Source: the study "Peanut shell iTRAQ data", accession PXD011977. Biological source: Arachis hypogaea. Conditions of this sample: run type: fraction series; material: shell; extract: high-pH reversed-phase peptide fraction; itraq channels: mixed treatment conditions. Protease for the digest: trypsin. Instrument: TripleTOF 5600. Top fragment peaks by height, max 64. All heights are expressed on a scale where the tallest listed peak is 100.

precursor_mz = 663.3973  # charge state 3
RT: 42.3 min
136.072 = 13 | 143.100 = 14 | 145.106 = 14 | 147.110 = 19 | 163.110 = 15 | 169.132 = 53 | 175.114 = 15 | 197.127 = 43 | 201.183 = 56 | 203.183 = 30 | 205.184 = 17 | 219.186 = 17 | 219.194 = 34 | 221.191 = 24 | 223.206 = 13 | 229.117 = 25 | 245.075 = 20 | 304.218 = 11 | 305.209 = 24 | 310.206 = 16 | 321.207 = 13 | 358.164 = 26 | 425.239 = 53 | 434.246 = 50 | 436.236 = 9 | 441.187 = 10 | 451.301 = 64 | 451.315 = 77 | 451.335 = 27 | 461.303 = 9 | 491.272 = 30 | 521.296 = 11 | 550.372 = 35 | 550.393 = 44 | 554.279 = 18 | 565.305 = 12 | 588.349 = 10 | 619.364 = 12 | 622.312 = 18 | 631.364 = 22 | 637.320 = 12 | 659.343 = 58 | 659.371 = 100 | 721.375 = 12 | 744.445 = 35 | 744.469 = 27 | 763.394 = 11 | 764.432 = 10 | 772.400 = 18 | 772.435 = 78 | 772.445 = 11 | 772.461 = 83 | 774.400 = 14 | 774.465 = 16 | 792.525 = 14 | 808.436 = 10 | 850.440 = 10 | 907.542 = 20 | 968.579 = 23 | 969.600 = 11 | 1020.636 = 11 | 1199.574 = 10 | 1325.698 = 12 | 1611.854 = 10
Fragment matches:
y1: 451.315
y2: 550.393
y4: 792.525
y5: 907.542
y6: 1020.636
b2: 491.272
b4: 659.371
b5: 772.445
b7: 968.579
LDE internal: 358.164
First choice: [+304.2054]-EGPALPVLDELVK[+304.2054], 99%
Chemical formula: C77[13C]14H154N20[15N]2O26 | Precursor error: -5.7 ppm | Matched intensity: 22% | Bonds covered: 8 of 12